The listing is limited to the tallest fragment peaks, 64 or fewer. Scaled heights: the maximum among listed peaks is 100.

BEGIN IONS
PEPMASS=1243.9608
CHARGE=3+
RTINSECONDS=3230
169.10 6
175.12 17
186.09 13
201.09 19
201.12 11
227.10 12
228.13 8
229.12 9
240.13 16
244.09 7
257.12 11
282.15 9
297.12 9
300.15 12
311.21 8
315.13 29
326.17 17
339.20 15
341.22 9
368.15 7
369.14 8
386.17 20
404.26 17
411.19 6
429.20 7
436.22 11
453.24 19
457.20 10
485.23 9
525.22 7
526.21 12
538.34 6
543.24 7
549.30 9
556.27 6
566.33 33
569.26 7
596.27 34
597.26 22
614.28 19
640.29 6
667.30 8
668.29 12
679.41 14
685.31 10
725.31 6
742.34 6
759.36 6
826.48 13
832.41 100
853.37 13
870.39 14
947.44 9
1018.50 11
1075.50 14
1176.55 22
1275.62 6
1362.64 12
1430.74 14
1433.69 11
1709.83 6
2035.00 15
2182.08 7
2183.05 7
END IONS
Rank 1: unknown

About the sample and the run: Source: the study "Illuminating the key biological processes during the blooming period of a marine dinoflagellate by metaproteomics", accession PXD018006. The sample originates from Prorocentrum donghaiense. Recorded for this sample: material: cells (field phytoplankton); setting: coastal sea, dinoflagellate bloom area; extract: tryptic peptides, high-pH reversed-phase fraction. Digest: trypsin. The peptide ions were fragmented by HCD; the mass spectrometer was Q Exactive HF.